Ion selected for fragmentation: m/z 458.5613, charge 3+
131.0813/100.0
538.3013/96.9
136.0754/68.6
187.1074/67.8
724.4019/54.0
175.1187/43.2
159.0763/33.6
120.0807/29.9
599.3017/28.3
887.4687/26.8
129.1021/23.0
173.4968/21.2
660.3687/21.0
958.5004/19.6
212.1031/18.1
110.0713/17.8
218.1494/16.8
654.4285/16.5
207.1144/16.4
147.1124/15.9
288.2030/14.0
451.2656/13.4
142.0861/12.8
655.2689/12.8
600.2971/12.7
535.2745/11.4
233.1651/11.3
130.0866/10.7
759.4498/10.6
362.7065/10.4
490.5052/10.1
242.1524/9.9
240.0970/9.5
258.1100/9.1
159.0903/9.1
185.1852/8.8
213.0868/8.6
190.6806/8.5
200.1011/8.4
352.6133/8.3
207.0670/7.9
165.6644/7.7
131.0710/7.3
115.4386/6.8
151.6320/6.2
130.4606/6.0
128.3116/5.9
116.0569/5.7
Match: SAQEAYK(cm)SYIR, 0.75 / something unlisted, 0.25
Measured neutral mass: 1372.662 Da
Fragment assignments: 131.0813 -> a2, 136.0754 -> Y immonium, 159.0763 -> b2, 175.1187 -> y1, 200.1011 -> int. AQ, 240.0970 -> int. QE-H2O, 258.1100 -> int. QE, 288.2030 -> y2, 362.7065 -> y5(2+), 451.2656 -> y3, 535.2745 -> y8-H2O(2+), 538.3013 -> y4, 599.3017 -> y9-H2O(2+), 724.4019 -> y5, 887.4687 -> y6, 958.5004 -> y7

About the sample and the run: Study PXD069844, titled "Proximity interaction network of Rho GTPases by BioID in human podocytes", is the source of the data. Sample: Homo sapiens. Protease used: trypsin. For these measurements the instrument was Orbitrap Fusion.